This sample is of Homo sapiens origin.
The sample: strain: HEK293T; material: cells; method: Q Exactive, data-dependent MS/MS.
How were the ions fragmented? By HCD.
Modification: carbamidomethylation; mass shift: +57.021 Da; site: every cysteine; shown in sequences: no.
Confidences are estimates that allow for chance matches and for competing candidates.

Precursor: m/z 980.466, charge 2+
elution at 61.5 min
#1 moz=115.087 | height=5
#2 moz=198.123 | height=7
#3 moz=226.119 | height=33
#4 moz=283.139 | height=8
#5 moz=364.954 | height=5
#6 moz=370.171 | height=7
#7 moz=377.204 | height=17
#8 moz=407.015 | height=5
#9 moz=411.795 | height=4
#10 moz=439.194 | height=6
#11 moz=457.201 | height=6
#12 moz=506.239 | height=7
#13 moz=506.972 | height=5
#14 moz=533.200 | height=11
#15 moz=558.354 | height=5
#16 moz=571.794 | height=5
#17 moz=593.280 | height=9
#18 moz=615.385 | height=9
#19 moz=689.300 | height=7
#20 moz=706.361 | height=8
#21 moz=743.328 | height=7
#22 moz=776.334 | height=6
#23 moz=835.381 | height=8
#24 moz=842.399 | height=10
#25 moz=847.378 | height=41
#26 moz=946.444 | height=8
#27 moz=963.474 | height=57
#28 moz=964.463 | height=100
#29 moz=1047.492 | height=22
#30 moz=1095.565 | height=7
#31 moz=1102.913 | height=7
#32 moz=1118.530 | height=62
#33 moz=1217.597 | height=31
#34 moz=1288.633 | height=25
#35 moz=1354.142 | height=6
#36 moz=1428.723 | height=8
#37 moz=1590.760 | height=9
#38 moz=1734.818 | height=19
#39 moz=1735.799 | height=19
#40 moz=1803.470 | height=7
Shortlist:
1. PQGSSSQAVATVASRPQCE	0.99
Molecular formula: C78H130N26O31S; Theoretical neutral mass: 1958.9116 Da; Explained intensity: 52%; Protein: Tetratricopeptide repeat protein 5 (TTC5, Q8N0Z6); Protein positions: 422-440; Protein's organism: Homo sapiens
Peaks accounted for: a2 (198.123), b2 (226.119), b3 (283.139), b4 (370.171), b5-H2O (439.194), b5 (457.201), y4 (533.200), y5 (689.300), b8 (743.328), y6 (776.334), b9 (842.399), y7 (847.378), y8 (946.444), y9 (1047.492), y10 (1118.530), y11 (1217.597), y12 (1288.633), y15 (1590.760), y17 (1734.818)